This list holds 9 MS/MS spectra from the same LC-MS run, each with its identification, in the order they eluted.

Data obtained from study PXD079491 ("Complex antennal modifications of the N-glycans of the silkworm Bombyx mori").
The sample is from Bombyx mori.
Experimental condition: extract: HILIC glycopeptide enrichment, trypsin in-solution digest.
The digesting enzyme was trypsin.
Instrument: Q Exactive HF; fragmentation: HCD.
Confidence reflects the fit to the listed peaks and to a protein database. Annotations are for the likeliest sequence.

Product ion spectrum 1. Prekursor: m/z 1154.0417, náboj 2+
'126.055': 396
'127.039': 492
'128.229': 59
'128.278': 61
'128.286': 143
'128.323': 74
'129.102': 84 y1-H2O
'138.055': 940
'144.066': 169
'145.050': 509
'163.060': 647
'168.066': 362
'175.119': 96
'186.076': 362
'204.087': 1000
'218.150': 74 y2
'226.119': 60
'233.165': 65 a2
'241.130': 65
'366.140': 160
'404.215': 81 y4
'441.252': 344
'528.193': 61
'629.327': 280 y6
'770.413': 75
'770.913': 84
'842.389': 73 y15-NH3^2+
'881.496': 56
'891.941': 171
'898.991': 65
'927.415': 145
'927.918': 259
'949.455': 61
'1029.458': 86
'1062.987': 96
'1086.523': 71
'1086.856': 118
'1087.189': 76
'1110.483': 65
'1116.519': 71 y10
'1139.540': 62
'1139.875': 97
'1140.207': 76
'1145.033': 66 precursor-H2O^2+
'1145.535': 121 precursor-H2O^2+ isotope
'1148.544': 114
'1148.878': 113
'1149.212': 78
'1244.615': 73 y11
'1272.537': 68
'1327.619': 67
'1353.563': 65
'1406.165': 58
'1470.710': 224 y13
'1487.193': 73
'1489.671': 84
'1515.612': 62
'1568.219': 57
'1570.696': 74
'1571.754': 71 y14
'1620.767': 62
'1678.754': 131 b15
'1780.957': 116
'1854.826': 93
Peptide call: LFGSDSETPEKTEEQPQGEAK
Match confidence: 90%
Share of listed intensity explained: 14%
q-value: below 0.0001
Organism: Bombyx mori
Residues the ladder does not order: L1-E7, P9-E10, T12-Q15, P16-Q17, G18-E19, A20-K21

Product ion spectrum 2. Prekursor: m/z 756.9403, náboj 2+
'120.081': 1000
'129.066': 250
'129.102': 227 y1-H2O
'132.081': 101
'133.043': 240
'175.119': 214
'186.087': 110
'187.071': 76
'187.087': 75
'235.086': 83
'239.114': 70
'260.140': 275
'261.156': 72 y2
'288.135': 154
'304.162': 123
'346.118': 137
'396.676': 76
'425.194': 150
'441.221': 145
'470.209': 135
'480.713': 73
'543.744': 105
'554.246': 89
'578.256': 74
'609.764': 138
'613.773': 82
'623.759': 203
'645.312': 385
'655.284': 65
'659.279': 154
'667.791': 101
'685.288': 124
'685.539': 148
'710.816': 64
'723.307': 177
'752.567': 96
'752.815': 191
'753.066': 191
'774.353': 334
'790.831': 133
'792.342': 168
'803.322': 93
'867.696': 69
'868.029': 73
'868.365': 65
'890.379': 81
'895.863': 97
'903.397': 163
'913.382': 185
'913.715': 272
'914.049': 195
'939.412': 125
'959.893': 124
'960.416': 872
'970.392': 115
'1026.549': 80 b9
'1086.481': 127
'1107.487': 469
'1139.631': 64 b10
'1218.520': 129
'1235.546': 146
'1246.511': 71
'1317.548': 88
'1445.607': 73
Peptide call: KLAQVEEDLILNK
Match confidence: 90%
Share of listed intensity explained: 4%
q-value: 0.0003
Organism: Bombyx mori
Residues the ladder does not order: K1-L9, N12-K13
Probable second peptide in the scan: TWHTEHFFC[+57.0215]AQC[+57.0215]GQQFGEEGFHER (4+), giving y1 175.12, b2 288.14, y2 304.16, b3 425.19, y3 441.22, y5 645.31, b5 655.28, y6 774.35, b6 792.34, y7 903.40, b7 939.41, y8 960.42, b8 1086.48, y9 1107.49, y10 1235.55, b9 1246.51, b10 1317.55, b11 1445.61

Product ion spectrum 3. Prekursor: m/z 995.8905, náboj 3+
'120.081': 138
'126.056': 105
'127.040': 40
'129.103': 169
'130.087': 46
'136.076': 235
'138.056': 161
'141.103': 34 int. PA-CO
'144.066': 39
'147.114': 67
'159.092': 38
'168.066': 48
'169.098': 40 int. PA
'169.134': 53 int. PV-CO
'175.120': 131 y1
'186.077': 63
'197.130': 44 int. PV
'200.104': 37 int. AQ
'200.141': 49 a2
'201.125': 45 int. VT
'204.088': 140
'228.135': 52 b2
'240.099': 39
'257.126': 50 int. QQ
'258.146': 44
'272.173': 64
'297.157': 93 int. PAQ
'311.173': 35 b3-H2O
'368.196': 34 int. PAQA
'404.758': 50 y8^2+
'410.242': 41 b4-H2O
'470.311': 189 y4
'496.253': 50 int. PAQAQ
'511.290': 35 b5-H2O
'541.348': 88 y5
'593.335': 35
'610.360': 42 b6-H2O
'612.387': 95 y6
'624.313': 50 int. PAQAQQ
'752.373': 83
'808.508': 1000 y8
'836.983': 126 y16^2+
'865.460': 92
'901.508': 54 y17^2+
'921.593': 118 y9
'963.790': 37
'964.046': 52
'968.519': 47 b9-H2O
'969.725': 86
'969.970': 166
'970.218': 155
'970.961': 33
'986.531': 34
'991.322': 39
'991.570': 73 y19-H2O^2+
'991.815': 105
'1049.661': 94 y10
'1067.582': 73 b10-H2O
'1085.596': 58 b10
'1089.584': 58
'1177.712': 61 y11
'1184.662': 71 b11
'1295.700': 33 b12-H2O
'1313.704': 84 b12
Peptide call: QVTVTVQETVVEPAQAQQQIPVAAPVVR
Match confidence: 90%
Share of listed intensity explained: 57%
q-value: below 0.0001
Residues the ladder does not order: Q1-V2, T3-V10, P13-Q17, P21-V22, P25-V27

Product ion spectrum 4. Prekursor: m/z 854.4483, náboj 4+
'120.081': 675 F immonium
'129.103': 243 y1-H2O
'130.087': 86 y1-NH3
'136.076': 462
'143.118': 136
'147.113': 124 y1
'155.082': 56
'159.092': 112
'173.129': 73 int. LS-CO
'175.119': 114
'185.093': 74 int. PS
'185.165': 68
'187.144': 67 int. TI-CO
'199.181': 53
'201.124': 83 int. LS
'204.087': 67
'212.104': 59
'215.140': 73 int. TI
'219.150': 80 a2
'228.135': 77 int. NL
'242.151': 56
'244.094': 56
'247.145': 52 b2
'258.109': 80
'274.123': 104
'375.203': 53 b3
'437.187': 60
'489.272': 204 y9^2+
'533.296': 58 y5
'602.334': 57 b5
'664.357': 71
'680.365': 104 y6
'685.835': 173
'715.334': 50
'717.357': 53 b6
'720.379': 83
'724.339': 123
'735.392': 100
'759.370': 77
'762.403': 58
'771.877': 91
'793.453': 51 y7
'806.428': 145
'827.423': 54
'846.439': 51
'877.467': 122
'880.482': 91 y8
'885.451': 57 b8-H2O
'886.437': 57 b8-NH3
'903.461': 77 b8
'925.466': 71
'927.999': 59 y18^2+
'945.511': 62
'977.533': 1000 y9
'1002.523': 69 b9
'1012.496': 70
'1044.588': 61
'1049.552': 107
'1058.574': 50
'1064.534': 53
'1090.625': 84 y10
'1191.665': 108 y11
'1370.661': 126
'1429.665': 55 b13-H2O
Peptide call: VFQNLDSVVDDNTILSSSTSTTLPSLFSEGLK
Match confidence: 90%
Share of listed intensity explained: 55%
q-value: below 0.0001
Organism: Bombyx mori
Residues the ladder does not order: V1-F2, N4-L5, S7-V8, D10-I14, L15-T21, S28-L31

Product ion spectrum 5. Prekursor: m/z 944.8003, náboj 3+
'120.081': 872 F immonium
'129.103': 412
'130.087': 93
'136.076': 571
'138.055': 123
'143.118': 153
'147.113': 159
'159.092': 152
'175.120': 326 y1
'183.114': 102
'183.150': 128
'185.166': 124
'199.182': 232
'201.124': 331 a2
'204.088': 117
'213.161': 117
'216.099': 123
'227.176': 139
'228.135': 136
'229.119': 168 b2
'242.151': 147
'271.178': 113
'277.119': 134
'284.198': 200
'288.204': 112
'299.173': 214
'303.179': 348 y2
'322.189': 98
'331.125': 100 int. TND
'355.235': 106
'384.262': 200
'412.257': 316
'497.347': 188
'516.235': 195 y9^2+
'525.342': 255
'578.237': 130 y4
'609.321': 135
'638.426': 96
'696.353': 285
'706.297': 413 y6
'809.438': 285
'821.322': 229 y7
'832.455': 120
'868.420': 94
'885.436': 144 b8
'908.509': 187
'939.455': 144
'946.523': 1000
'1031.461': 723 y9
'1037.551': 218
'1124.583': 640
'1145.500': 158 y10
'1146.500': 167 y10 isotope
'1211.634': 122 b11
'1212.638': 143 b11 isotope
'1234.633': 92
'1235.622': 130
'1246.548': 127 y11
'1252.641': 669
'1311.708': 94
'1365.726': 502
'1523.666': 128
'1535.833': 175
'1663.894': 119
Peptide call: EVTNDVNLLNVVFETNPLDGAC[+57.0215]DQR
Match confidence: 90%
Share of listed intensity explained: 32%
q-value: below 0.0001
Residues the ladder does not order: E1-V2, T3-L8, L9-V11, V12-E14, P17-L18, G20-A21, C22-D23

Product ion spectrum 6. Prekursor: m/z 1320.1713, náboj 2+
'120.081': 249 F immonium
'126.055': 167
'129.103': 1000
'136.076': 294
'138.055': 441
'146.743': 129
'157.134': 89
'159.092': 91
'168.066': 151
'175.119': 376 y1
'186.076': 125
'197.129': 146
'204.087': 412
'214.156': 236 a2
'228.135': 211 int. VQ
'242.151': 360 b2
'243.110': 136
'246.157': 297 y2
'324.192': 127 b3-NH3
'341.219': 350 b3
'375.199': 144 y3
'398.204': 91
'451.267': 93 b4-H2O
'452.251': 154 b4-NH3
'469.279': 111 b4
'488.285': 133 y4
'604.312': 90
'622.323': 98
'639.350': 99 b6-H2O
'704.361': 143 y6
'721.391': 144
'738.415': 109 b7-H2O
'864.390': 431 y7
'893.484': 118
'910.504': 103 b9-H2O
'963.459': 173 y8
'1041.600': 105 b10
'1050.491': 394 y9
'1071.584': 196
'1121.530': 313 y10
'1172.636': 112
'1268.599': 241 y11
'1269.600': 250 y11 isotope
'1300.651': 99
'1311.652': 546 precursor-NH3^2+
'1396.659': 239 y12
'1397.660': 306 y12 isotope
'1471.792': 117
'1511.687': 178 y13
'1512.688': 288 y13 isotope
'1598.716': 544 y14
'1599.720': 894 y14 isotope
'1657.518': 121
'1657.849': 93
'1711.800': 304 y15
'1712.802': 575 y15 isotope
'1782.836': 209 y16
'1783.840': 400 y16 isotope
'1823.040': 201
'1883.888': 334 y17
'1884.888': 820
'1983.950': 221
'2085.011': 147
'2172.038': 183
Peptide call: QLVQSTVTALSDQFASVC[+57.0215]SELEAR
Match confidence: 99%
Share of listed intensity explained: 62%
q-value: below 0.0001
Residues the ladder does not order: Q1-L2, S5-V7, S19-E20

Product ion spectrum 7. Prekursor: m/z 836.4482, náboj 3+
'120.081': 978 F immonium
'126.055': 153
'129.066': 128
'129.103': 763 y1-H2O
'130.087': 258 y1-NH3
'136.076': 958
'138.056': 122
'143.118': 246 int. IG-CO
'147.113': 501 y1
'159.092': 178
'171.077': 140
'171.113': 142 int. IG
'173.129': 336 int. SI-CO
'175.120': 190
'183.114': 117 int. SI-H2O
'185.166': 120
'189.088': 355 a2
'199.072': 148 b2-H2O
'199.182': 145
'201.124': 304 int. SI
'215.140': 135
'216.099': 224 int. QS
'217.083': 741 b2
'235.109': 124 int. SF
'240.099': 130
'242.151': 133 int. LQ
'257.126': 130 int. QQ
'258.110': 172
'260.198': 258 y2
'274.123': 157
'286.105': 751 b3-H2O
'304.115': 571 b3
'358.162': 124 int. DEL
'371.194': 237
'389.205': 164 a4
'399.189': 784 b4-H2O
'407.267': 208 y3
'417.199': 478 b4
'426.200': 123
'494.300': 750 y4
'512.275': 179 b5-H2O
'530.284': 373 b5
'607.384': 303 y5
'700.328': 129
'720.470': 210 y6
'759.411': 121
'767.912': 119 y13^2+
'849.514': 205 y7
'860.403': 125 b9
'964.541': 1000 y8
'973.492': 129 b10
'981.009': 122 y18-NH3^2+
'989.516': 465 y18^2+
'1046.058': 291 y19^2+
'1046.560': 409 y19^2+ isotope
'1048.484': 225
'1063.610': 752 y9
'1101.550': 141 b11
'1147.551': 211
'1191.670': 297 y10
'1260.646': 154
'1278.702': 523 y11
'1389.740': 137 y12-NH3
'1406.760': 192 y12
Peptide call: SESIIGSEGLQQSQVDELISFLK
Match confidence: 99%
Share of listed intensity explained: 80%
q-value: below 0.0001
Organism: Bombyx mori
Residues the ladder does not order: S1-E2, G6-G9

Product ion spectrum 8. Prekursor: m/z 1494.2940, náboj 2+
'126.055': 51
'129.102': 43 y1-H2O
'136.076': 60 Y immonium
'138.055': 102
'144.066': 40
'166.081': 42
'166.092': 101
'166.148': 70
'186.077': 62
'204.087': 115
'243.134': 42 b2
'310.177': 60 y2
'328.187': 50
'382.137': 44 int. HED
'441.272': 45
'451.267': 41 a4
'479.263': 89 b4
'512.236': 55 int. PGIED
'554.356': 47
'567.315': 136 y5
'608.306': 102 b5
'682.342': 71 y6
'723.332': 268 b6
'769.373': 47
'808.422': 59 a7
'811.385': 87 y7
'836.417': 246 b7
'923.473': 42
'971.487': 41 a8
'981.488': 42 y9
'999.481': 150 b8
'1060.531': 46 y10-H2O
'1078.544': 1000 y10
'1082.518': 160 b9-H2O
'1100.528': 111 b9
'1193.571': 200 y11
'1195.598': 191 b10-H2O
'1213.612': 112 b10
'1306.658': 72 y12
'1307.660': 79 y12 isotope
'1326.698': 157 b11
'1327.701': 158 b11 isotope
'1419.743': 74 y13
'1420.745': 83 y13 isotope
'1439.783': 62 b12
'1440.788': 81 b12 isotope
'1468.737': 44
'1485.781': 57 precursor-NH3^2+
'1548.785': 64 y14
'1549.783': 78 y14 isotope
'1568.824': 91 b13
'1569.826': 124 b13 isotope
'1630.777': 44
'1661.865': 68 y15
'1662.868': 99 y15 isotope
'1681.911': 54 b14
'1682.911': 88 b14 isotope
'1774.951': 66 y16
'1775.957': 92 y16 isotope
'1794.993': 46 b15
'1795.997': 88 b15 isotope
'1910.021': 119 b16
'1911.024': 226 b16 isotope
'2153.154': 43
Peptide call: IEVHEDIYTIILELIDPGIEDSGLYK
Match confidence: 99%
Share of listed intensity explained: 86%
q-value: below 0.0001
Residues the ladder does not order: I1-E2, V3-H4, G18-I19, S22-L24, Y25-K26
Probable second peptide in the scan: DLVILLYETALLSSGFTLDEPQVHASR (2+), giving b3 328.19, b4 441.27, b5 554.36, y8 923.47, y15 1630.78

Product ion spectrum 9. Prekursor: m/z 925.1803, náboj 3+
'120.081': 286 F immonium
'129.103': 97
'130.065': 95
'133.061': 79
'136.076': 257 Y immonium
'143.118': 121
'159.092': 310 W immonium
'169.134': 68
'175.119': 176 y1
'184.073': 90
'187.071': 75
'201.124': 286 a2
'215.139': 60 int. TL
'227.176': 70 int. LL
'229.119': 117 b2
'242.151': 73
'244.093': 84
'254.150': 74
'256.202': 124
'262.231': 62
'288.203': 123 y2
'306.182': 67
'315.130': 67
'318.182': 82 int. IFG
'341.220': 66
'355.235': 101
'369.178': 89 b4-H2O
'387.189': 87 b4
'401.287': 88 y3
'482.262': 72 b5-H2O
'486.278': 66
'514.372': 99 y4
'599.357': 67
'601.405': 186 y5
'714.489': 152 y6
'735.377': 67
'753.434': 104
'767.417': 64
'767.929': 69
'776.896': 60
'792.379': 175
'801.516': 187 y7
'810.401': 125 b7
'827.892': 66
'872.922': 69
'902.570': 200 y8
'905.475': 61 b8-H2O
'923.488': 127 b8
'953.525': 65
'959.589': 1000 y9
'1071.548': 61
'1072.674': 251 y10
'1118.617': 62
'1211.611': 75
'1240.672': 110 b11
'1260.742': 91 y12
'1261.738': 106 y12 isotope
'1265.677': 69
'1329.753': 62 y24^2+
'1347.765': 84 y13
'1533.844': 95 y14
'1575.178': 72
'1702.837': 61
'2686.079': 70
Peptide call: DIGTLYFIFGIWSGMIGTSLSLLIR
Match confidence: 99%
Share of listed intensity explained: 65%
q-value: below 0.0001
Residues the ladder does not order: G3-T4, L5-F7, F9-I11, G14-M15